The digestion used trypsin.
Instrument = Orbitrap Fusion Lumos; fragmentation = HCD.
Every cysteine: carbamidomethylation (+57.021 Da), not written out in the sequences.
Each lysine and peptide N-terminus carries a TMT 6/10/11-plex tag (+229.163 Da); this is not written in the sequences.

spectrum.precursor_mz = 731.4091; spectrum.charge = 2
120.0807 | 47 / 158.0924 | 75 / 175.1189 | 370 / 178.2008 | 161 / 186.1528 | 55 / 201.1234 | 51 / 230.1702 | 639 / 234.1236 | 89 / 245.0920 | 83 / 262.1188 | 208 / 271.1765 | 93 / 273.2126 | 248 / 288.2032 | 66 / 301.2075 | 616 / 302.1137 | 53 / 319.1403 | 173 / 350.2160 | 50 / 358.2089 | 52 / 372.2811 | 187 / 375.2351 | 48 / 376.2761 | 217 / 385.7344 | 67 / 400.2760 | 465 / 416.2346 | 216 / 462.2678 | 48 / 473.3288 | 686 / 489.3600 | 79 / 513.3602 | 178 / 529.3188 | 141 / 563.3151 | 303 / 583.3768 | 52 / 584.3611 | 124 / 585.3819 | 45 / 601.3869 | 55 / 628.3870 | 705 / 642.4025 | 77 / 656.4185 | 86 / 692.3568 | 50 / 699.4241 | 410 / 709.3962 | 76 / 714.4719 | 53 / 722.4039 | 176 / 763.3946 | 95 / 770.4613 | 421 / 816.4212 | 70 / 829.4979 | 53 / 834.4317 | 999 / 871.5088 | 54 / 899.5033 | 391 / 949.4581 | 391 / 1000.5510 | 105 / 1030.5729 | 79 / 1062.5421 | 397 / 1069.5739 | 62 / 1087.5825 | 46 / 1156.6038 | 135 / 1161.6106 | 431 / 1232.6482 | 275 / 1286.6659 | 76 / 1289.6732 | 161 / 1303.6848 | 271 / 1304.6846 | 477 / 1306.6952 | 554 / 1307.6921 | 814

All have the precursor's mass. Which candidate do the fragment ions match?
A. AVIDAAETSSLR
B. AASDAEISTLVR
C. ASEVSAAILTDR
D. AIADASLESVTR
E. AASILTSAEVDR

Pick A, AVIDAAETSSLR. Per candidate, the matched b and y ions number 20 for A, 3 for B, 3 for C, 8 for D and 3 for E.

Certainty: near certain, 99%
Assignments: 175.1189 -> y1+; 288.2032 -> y2+; 375.2351 -> y3+; 462.2678 -> y4+; 563.3151 -> y5+; 692.3568 -> y6+; 763.3946 -> y7+; 834.4317 -> y8+; 949.4581 -> y9+; 1062.5421 -> y10+; 1161.6106 -> y11+; 301.2075 -> b1+; 400.2760 -> b2+; 513.3602 -> b3+; 628.3870 -> b4+; 699.4241 -> b5+; 770.4613 -> b6+; 899.5033 -> b7+; 1000.5510 -> b8+; 1087.5825 -> b9+; 158.0924 -> y1-NH3+; 271.1765 -> y2-NH3+; 358.2089 -> y3-NH3+; 816.4212 -> y8-H2O+; 1069.5739 -> b9-H2O+; 1156.6038 -> b10-H2O+; 273.2126 -> a1+; 372.2811 -> a2+; 871.5088 -> a7+; 722.4039 -> prec-H2O++; 201.1234 -> int. SL; 230.1702 -> tag ion